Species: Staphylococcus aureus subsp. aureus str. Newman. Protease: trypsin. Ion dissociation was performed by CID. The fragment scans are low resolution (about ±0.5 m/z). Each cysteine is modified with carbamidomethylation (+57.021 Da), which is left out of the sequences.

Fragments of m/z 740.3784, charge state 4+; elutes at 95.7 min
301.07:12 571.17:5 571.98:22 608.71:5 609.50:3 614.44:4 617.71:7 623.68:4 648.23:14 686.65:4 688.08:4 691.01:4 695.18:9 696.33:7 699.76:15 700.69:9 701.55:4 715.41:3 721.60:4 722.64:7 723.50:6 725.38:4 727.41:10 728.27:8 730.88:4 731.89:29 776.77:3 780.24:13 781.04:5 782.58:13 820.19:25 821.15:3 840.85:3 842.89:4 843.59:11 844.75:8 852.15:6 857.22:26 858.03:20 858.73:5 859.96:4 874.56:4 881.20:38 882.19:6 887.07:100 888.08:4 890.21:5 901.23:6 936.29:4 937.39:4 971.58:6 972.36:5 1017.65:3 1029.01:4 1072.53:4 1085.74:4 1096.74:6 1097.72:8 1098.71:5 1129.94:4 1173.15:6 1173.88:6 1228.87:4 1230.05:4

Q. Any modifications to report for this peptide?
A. Yes, it is modified: a heavy SILAC label on K14, a heavy SILAC label on K16 and a heavy SILAC label on K25.

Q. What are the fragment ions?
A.
y23(3+) 887.07
y23-H2O(3+) or y23-NH3(3+) 881.20
y14(2+) 857.22
y21(3+) 820.19
y14(3+) 571.98
y16(3+) 648.23
y20(3+) 782.58
b2 301.07
y7 843.59
y20(2+) 1173.15
y16(2+) 971.58
y9 1085.74
y17(2+) 1029.01
y18(2+) 1072.53
b5 614.44

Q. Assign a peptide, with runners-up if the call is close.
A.
#1 YHSIISNSDNDPEK[Label:13C(6)15N(2)]EK[Label:13C(6)15N(2)]EIFNNLLSK[Label:13C(6)15N(2)], 0.99

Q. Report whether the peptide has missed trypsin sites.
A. No site was missed.

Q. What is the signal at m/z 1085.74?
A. The signal at m/z 1085.74 is annotated y9: the last 9 residues (EIFNNLLSK), charge 1+.

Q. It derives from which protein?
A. Catabolite control protein A (ccpA, P67655), residues 91 to 115.

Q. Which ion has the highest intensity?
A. It is y23(3+) at m/z 887.07: the last 23 residues (SIISNSDNDPEKEKEIFNNLLSK), charge 3+.